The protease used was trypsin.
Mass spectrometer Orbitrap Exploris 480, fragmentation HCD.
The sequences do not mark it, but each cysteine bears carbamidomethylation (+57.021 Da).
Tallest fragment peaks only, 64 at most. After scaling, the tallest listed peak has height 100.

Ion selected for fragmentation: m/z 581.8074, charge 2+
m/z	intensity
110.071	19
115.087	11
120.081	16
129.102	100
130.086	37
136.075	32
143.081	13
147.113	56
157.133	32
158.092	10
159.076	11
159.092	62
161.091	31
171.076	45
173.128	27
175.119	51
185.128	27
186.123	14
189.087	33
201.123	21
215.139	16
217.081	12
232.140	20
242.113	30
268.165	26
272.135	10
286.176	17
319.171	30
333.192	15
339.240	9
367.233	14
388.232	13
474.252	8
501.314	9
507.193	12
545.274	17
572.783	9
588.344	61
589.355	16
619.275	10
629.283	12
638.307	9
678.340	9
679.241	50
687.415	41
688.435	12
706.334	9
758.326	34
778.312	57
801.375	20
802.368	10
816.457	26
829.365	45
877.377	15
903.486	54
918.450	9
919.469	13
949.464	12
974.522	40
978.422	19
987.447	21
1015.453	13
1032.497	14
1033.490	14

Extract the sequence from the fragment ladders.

Precursor m/z = 581.8074, charge = 2+, neutral mass = 1161.600 Da.

The y series goes from the C-terminus, and its starting value is water plus a proton (19.018):
y1 175.119: +156.101 = R
y3 388.232: +213.113 = a mass that would fit G + R, or N + V
y4 501.314: +113.082 = L/I
y5 588.344: +87.030 = S
y6 687.415: +99.071 = V
y7 816.457: +129.042 = E
y8 903.486: +87.029 = S
y9 974.522: +71.036 = A
Between the last y ion and the whole peptide (MH+): 188.09 = a mass that would fit S + T

From these steps alone: {188.09}ASEVSL{213.113}R. Read L as L or I.

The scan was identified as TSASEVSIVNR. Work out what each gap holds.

- TS: calculated 188.080, observed 188.09
- VN: calculated 213.111, observed 213.113
Its calculated mass is 1161.599 Da, and the precursor gives 1161.600.

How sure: 0.99
Explained peaks: y5 = 588.344, y8 = 903.486, y1 = 175.119, b2-H2O = 171.076, y6 = 687.415, y9 = 974.522, b2 = 189.087, a2 = 161.091, b3-H2O = 242.113, y7 = 816.457, y3 = 388.232, y2-NH3 = 272.135, y1-NH3 = 158.092, y4 = 501.314